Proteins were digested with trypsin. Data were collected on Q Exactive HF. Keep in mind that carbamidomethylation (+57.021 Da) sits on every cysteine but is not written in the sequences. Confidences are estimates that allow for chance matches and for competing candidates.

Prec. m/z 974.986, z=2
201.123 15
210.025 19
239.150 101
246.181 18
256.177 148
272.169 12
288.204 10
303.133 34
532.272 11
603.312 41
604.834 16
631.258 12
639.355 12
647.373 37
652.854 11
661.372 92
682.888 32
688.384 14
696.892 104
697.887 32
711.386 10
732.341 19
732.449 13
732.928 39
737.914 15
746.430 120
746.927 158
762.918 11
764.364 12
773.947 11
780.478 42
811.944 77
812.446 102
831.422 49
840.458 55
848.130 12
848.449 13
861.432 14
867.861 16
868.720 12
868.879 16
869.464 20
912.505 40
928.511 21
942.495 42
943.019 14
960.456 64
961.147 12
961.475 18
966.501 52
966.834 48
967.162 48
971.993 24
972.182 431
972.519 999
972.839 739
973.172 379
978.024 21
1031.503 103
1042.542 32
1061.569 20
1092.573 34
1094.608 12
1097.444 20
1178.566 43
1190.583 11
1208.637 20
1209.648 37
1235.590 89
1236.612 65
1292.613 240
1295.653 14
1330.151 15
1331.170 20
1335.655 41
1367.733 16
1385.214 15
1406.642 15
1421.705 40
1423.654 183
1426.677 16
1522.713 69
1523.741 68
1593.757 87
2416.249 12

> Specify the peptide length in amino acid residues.
It has 18 residues.

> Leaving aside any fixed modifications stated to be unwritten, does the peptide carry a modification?
Modifications to report: none.

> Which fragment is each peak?
y2 (246.181), y5 (603.312), y7 (831.422), y8 (960.456), y9 (1031.503), y10 (1178.566), y11 (1235.590), y12 (1292.613), y13 (1423.654), y14 (1522.713), y15 (1593.757), y13-NH3 (1406.642)

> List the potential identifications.
QNIAVMGGFAEVENNEVK (0.90)